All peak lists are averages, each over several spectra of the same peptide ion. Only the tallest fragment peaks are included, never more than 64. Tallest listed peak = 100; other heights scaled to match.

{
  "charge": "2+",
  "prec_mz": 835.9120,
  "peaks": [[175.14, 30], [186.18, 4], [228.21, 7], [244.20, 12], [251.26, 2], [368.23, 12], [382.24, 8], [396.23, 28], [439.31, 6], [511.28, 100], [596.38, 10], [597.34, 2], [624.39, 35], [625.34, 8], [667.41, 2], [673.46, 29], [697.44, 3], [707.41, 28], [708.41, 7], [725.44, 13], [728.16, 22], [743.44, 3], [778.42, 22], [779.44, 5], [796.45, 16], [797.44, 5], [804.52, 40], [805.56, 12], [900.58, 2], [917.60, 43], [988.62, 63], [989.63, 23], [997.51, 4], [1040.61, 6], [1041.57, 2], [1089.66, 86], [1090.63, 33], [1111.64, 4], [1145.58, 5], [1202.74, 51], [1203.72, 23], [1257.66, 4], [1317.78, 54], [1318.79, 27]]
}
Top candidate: SEHDLTALMAAQLDR, probability 0.99
Theoretical neutral mass: 1669.8094 Da; Intensity explained: 60%; Cleavages seen: 9 of 14; Stretches of unproven order: S1-E2, A10-D14
Matched peaks: 175.14 [y1], 673.46 [y6], 728.16 [y13²⁺], 804.52 [y7], 805.56 [y7+i], 900.58 [y8-NH3], 917.60 [y8], 988.62 [y9], 989.63 [y9+i], 1089.66 [y10], 1090.63 [y10+i], 1202.74 [y11], 1203.72 [y11+i], 1317.78 [y12], 1318.79 [y12+i]

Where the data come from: Species sampled: Zea mays. Precursors were fragmented using HCD. The fragment scans are low resolution (about ±0.5 m/z).